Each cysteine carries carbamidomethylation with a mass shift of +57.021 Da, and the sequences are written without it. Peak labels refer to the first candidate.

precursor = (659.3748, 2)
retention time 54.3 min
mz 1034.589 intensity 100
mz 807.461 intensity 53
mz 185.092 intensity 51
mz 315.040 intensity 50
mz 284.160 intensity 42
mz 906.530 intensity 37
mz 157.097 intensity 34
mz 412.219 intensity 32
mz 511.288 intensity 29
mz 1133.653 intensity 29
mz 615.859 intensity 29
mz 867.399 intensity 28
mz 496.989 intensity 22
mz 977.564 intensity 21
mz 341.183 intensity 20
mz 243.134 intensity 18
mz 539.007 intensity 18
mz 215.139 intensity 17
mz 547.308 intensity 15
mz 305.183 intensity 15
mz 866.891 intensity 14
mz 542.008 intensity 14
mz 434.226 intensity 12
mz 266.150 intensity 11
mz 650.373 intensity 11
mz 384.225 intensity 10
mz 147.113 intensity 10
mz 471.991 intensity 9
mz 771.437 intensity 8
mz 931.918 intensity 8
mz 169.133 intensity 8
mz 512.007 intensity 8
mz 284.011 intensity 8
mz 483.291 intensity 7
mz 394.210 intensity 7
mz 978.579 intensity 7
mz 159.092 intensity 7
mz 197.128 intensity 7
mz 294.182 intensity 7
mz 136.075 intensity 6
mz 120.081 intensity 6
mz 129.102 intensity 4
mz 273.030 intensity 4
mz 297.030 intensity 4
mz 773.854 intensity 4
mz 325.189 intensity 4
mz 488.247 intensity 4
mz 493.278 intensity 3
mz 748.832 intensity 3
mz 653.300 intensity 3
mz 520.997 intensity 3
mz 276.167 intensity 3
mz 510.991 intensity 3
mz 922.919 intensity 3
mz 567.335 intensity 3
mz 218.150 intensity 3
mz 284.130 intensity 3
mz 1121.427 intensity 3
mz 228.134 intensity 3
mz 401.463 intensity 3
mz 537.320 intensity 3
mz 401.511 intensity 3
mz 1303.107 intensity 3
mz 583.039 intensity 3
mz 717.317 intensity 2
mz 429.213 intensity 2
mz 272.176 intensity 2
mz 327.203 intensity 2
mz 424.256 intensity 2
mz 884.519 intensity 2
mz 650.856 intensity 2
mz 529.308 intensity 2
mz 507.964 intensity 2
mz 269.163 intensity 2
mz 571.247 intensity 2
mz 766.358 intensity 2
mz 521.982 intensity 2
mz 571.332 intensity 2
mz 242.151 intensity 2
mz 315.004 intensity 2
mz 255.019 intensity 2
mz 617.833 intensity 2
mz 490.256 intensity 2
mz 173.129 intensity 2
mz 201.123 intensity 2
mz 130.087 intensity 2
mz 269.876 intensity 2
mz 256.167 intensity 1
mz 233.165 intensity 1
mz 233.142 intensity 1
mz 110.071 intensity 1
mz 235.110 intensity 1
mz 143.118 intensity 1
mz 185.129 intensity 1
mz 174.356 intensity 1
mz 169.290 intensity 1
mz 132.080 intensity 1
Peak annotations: y1 147.11, y2 218.15, y3 305.18, y4 434.23, y5 547.31, y7 807.46, y8 906.53, y9 977.56, y10 1034.59, y11 1133.65, y11^2 567.34, y12^2 615.86, b2 185.09, b3 284.16, b4 341.18, b5 412.22, b6 511.29, b8 771.44, b9 884.52, y1-H2O 129.10, y1-NH3 130.09, y2-NH3 201.12, b3-H2O 266.15, b5-H2O 394.21, b6-H2O 493.28, a2 157.10, a3 256.17, a5 384.23, a6 483.29, p-H2O^2 650.37, p-NH3^2 650.86, internal-PV-CO 169.13, internal-PV 197.13, internal-LE-CO 215.14, internal-VGA 228.13, internal-LE 243.13, internal-PVGA 325.19, internal-VGAV 327.20, internal-PVGAV 424.26, immonium F 120.08
Match: SPVGAVFLLESAK
Confidence in the match: secure
Calculated mass: 1316.7340 Da
Precursor error: +0.8 ppm
Share of listed intensity explained: 69%

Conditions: The sample analysed here came from Homo sapiens. Precursors were fragmented using HCD.